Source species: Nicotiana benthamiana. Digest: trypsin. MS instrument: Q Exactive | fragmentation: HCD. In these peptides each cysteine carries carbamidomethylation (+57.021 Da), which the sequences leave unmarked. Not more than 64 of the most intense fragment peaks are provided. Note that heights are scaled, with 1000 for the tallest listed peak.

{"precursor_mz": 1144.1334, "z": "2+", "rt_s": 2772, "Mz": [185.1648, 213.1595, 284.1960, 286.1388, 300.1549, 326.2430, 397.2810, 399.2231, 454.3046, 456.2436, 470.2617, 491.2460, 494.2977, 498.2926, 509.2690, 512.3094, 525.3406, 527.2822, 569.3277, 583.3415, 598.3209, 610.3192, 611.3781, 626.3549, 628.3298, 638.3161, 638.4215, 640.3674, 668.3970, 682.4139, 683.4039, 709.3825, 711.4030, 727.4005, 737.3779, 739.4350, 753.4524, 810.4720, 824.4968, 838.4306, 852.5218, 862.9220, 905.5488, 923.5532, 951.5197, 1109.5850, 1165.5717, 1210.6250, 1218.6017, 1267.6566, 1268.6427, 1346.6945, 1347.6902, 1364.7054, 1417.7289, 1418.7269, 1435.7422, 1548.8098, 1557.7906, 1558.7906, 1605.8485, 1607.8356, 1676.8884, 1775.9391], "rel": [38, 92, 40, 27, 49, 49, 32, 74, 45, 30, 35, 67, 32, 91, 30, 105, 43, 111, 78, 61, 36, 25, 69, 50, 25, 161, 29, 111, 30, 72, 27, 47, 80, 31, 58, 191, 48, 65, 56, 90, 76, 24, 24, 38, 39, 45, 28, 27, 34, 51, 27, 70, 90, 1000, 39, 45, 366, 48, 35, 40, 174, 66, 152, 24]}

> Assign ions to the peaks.
a(2) 185.1648; b(2) 213.1595; VIA internal 284.1960; ADV internal 286.1388; IAD internal 300.1549; b(3) 326.2430; b(4) 397.2810; VIAD internal 399.2231; y(4) 491.2460; b(5)-H2O 494.2977; b(5) 512.3094; PGTGTL internal 527.2822; b(6) 611.3781; y(5) 638.3161; b(7) 682.4139; y(6) 737.3779; b(8) 739.4350; y(7) 838.4306; b(9) 852.5218; b(10)-H2O 905.5488; b(10) 923.5532; y(8) 951.5197; y(10) 1109.5850; y(11) 1210.6250; y(12) 1267.6566; y(13)-H2O 1346.6945; y(13)-NH3 1347.6902; y(13) 1364.7054; y(14)-H2O 1417.7289; y(14)-NH3 1418.7269; y(14) 1435.7422; y(15) 1548.8098; y(16) 1605.8485; y(17) 1676.8884; y(18) 1775.9391

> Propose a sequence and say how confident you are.
LVIADVAGLAPGTGTLTVFTNEK 0.99